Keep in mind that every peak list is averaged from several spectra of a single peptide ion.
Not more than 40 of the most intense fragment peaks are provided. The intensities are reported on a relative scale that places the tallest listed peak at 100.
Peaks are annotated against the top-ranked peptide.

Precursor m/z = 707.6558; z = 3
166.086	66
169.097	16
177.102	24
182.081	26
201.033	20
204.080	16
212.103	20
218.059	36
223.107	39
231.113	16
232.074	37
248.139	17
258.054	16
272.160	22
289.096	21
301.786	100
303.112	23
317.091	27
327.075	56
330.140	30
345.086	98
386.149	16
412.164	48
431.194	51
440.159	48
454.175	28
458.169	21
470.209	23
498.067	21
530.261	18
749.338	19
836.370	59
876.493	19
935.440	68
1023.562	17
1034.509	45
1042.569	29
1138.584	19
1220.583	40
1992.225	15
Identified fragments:
y3 +C[Carbamidomethyl]YK: 470.21
y6 +AAH: 749.34
y7 +S: 836.37
y8 +V: 935.44
y9 +V: 1034.51
y10 +W: 1220.58
b2 +C[Pyro-carbamidomethyl]G: 201.03
b3 +G: 258.05
b4 +S: 345.09
b5 +L: 458.17
b4-H2O: 327.08
b5-H2O: 440.16
a4: 317.09
Call: C[Pyro-carbamidomethyl]GGSLIN[Deamidated]SQWVVSAAHC[Carbamidomethyl]YK (high, 99%)
Modified residues: cyclised carbamidomethylation on C1, deamidation on N7 and carbamidomethylation on C17; Theoretical neutral mass: 2119.9455 Da; Backbone bonds with an ion: 10 of 18

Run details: The sample comes from Escherichia coli. Acquired with HCD fragmentation.